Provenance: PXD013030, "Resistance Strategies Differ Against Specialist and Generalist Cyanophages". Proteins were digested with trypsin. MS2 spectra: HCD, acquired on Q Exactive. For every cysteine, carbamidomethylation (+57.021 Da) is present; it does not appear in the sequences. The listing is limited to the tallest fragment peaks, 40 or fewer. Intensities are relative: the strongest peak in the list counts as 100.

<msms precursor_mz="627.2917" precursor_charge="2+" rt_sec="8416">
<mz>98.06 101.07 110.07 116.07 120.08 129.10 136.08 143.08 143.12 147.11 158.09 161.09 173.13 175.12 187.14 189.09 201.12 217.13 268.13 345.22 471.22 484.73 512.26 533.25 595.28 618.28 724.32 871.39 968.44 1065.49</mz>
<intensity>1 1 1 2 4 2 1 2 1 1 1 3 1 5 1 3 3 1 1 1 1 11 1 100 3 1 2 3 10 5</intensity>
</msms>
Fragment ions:
  175.12 y1
  595.28 y5
  724.32 y6
  871.39 y7
  968.44 y8
  484.73 y8++
  1065.49 y9
  533.25 y9++
  189.09 b2
  158.09 y1-NH3
  268.13 b3-H2O
  161.09 a2
  618.28 p-H2O++
  471.22 int(PPFE)
  120.08 F immonium
Ranked matches:
1. STPPFEGFSER	confident
PTMs: none; Formula: C56H80N14O19; Monoisotopic mass: 1252.5724 Da; Error: -2.8 ppm; Explained intensity: 88%; Backbone bonds with an ion: 6 of 10; Order not fixed by the main ion series: S1-T2, G7-E10